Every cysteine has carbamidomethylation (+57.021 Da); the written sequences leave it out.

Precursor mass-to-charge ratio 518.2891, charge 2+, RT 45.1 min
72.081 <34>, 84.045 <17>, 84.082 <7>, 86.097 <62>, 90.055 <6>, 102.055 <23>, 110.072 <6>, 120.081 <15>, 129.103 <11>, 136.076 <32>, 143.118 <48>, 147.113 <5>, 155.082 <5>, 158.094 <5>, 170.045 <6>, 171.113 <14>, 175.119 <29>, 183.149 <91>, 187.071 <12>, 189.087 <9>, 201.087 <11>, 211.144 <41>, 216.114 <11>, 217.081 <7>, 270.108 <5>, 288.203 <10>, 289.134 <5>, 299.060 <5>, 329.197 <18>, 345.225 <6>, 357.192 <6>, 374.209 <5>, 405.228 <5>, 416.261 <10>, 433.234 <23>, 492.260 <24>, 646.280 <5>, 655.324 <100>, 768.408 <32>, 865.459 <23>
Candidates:
1. AVPLYSVMR (almost certain)
PTMs: none | Chemical formula: C47H78N12O12S | Calculated monoisotopic mass: 1034.5583 Da | Precursor mass error: +5.2 ppm | Explained intensity: 73% | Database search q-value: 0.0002 | Stretches of unproven order: A1-V2, V7-M8
Identified fragments:
72.081 <34> (V immonium), 84.045 <17> (?), 84.082 <7> (?), 86.097 <62> (L/I immonium), 90.055 <6> (?), 102.055 <23> (?), 110.072 <6> (?), 120.081 <15> (?), 129.103 <11> (?), 136.076 <32> (Y immonium), 143.118 <48> (a2), 147.113 <5> (?), 155.082 <5> (?), 158.094 <5> (y1-NH3), 170.045 <6> (?), 171.113 <14> (b2), 175.119 <29> (y1), 183.149 <91> (PL-CO internal), 187.071 <12> (?), 189.087 <9> (?), 201.087 <11> (?), 211.144 <41> (PL internal), 216.114 <11> (?), 217.081 <7> (?), 270.108 <5> (?), 288.203 <10> (?), 289.134 <5> (y2-NH3), 299.060 <5> (?), 329.197 <18> (?), 345.225 <6> (?), 357.192 <6> (?), 374.209 <5> (PLY internal), 405.228 <5> (y3), 416.261 <10> (?), 433.234 <23> (y7²⁺), 492.260 <24> (y4), 646.280 <5> (?), 655.324 <100> (y5), 768.408 <32> (y6), 865.459 <23> (y7)

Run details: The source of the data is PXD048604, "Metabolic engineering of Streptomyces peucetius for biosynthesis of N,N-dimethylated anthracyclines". The biological material was derived from Streptomyces peucetius subsp. caesius. Proteins were cut into peptides with trypsin. Acquisition: HCD on Q Exactive HF.